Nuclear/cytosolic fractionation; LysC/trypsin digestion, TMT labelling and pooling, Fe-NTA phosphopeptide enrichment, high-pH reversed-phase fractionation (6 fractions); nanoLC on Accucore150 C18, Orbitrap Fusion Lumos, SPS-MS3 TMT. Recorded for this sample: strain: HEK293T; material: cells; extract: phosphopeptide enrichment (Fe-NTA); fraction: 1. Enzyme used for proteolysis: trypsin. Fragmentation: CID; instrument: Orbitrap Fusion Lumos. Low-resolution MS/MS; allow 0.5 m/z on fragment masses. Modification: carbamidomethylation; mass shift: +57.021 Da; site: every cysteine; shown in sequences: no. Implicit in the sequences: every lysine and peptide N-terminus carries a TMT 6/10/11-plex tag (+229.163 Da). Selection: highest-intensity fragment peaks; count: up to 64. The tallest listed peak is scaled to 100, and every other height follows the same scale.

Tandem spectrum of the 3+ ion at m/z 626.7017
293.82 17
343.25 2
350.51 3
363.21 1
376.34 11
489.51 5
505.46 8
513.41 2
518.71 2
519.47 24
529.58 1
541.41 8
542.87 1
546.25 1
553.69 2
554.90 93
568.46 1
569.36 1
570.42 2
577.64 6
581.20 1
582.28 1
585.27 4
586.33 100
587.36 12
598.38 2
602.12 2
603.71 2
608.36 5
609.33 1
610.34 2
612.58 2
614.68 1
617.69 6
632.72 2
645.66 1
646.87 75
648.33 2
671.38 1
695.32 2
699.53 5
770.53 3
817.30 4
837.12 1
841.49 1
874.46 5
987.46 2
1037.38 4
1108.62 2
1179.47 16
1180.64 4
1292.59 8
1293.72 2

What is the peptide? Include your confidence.
IPS(ph)PLGYAAIPIK
Certainty: very strong, 99%
Next best: none in contention

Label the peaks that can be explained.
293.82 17 y3++
343.25 2 b1
350.51 3 y4++
363.21 1 none
376.34 11 y1
489.51 5 y2
505.46 8 none
513.41 2 none
518.71 2 none
519.47 24 b7++
529.58 1 none
541.41 8 b9-H3PO4++
542.87 1 none
546.25 1 none
553.69 2 none
554.90 93 b8++
568.46 1 none
569.36 1 none
570.42 2 none
577.64 6 none
581.20 1 none
582.28 1 none
585.27 4 none
586.33 100 y3
587.36 12 y3 13C
598.38 2 none
602.12 2 none
603.71 2 none
608.36 5 none
609.33 1 none
610.34 2 none
612.58 2 none
614.68 1 none
617.69 6 none
632.72 2 none
645.66 1 none
646.87 75 b10++
648.33 2 none
671.38 1 none
695.32 2 none
699.53 5 y4
770.53 3 y5
817.30 4 b5
837.12 1 none
841.49 1 none
874.46 5 b6
987.46 2 none
1037.38 4 b7
1108.62 2 b8
1179.47 16 b9
1180.64 4 b9 13C
1292.59 8 b10
1293.72 2 b10 13C

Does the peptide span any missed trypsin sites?
None were missed.